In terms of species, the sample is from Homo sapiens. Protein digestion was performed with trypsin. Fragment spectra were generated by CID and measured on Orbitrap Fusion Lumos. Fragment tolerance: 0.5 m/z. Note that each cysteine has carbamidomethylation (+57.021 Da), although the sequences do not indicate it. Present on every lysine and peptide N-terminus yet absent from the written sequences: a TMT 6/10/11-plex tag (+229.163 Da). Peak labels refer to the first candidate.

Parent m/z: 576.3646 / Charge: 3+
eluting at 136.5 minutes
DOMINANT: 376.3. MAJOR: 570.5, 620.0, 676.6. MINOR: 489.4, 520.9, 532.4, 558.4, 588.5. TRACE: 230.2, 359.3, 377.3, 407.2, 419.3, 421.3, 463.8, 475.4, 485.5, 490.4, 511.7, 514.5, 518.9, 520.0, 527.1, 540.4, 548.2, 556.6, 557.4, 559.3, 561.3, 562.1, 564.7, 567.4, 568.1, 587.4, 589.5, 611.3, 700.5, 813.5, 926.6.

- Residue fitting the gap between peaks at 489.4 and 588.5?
  The difference is 99.1, which corresponds to valine (V), residue mass 99.1.

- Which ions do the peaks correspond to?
  y1 376.3 | y1+i 377.3 | b6^2 407.2 | b7^2 463.8 | y2 489.4 | y2+i 490.4 | b8^2 520.9 | y3 588.5 | y3+i 589.5 | b10^2 620.0 | b11^2 676.6 | b5 700.5 | b6 813.5 | b7 926.6

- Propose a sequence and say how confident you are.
  EVGNALLNVVLK 0.99

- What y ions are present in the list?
  y1, y2 and y3.